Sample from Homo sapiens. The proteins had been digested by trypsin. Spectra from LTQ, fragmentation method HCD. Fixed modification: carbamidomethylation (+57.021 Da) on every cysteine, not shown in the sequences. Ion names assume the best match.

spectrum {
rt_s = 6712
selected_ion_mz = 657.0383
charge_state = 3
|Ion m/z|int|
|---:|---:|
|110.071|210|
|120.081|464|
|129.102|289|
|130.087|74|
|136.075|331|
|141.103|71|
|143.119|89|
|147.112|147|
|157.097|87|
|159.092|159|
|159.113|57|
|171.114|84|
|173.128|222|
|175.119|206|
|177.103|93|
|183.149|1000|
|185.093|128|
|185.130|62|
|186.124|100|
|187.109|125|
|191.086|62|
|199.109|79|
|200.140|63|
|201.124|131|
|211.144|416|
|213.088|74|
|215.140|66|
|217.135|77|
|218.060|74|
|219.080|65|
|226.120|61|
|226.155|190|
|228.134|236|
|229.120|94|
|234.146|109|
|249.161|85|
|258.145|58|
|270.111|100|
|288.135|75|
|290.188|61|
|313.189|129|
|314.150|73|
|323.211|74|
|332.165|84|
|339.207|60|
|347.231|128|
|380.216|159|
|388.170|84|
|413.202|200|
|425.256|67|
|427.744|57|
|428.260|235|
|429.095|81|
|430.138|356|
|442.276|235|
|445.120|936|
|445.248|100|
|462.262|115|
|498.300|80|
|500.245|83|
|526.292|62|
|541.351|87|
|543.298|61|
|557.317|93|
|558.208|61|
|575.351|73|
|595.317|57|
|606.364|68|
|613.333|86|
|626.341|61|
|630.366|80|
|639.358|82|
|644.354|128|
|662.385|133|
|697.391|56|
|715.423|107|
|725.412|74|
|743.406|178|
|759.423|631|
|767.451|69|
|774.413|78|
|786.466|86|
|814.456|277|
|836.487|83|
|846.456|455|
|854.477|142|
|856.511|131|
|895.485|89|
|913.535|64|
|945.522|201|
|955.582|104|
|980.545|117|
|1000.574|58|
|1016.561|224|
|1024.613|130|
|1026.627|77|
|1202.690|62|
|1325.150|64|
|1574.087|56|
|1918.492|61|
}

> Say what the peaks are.
y1 +K at 147.11, y2 +S at 234.15, y3 +L at 347.23, y4 +D at 462.26, y5 +L at 575.35, y6 +S at 662.39, y7 +P at 759.42, y7++ at 380.22, y8 +S at 846.46, y9 +V at 945.52, y10 +A at 1016.56, b2 +PI at 211.14, b7 at 767.45, b8 +S at 854.48, b8++ at 427.74, y1-H2O at 129.10, y1-NH3 at 130.09, y6-H2O at 644.35, b3-H2O at 290.19, a2 at 183.15, SVA internal at 258.15, PKS internal at 313.19, PSLD internal at 413.20, imm F at 120.08

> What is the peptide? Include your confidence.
{"PIPKSPFSVAVSPSLDLSK": 0.99}

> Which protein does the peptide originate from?
Filamin-A (FLNA, P21333), residues 955 to 973.